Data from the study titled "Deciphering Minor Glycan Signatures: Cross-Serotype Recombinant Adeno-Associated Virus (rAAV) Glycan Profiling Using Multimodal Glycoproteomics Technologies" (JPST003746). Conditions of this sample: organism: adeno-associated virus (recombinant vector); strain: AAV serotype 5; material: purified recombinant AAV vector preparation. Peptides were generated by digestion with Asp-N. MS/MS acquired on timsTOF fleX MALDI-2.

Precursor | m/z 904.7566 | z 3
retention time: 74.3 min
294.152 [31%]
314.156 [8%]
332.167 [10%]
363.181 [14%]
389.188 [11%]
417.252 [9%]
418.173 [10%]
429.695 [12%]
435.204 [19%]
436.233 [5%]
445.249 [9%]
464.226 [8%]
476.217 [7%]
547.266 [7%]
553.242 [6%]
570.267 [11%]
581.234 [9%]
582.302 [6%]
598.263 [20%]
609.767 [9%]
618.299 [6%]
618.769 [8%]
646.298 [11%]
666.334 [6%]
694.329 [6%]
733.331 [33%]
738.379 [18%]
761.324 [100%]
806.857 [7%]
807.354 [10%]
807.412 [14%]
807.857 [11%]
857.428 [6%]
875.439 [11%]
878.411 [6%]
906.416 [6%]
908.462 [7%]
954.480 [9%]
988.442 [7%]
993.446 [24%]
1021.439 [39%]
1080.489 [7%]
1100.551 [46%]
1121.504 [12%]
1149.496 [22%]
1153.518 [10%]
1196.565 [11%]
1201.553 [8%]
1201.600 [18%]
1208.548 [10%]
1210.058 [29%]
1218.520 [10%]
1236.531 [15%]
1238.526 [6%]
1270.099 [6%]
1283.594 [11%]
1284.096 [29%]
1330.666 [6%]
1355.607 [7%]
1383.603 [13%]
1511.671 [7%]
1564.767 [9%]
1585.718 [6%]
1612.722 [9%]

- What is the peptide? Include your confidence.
  1. DYRYYPYQSFQTPQHPSFLFQ	very high

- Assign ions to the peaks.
  738.379 (y6), 875.439 (y7 +H), 1100.551 (y9 +PQ), 1201.600 (y10 +T), 598.263 (b4), 761.324 (b5 +Y), 429.695 (b6 2+ +P), 1021.439 (b7 +Y), 1149.496 (b8 +Q), 1236.531 (b9 +S), 618.769 (b9 2+), 1383.603 (b10 +F), 1511.671 (b11 +Q), 806.857 (b12 2+ +T), 1153.518 (b18 2+), 1210.058 (b19 2+ +L), 1283.594 (b20 2+ +F), 857.428 (y7-H2O), 418.173 (b3-NH3), 581.234 (b4-NH3), 1218.520 (b9-H2O), 609.767 (b9-H2O 2+), 1201.553 (b19-NH3 2+), 570.267 (a4), 733.331 (a5), 993.446 (a7), 1121.504 (a8), 1355.607 (a10), 464.226 (int(TPQH)), 476.217 (int(PYQS)), 547.266 (int(PQHPS)), 646.298 (int(YRYY)), 694.329 (int(PQHPSF)), 807.354 (b12 2+ isotope), 807.857 (b12 2+ 2nd isotope), 1284.096 (b20 2+ isotope)

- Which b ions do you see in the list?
  b4, b5, b6, b7, b8, b9, b10, b11, b12, b18, b19 and b20.